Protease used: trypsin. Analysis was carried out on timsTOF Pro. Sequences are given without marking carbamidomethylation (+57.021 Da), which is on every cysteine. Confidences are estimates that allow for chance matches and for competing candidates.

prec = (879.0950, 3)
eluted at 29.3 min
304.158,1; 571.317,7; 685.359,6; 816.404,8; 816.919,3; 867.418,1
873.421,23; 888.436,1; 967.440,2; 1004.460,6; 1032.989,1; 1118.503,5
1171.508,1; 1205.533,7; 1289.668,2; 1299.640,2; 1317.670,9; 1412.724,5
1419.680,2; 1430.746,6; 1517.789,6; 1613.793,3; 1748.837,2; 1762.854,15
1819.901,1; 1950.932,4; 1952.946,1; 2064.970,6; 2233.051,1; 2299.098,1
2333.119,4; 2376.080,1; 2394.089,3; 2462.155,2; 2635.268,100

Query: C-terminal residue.
Arginine (R)

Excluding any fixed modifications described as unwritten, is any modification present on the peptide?
Negative.

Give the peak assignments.
y2 +ER at 304.158; y5 +PAV at 571.317; y6 +N at 685.359; y7 +M at 816.404; y8 +G at 873.421; y9 +M at 1004.460; y10 +N at 1118.503; y11 +S at 1205.533; y13 +TI at 1419.680; y22 at 2394.089; b7 at 888.436; b12 at 1317.670; b13 +I at 1430.746; b14 +S at 1517.789; b16 +NM at 1762.854; b17 +G at 1819.901; b18 +M at 1950.932; b19 +N at 2064.970; b19²⁺ at 1032.989; b21 +PA at 2233.051; y22-H2O at 2376.080; b12-H2O at 1299.640; b13-H2O at 1412.724; b15-H2O at 1613.793; b18-NH3²⁺ at 967.440; a12 at 1289.668; p at 2635.268

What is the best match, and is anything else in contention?
LKPEEYQGGTITISNMGMNPAVER
P(correct): 99%
Close rivals: -

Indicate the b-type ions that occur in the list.
b7, b12, b13, b14, b16, b17, b18, b19 and b21.

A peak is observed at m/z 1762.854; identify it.
Ion b16 is the peak at m/z 1762.854: the first 16 residues (LKPEEYQGGTITISNM), charge 1+.

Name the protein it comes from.
Acetyltransferase component of pyruvate dehydrogenase complex (PDIGIT_LOCUS283, A0A9W4U2Q0), residues 391 to 414.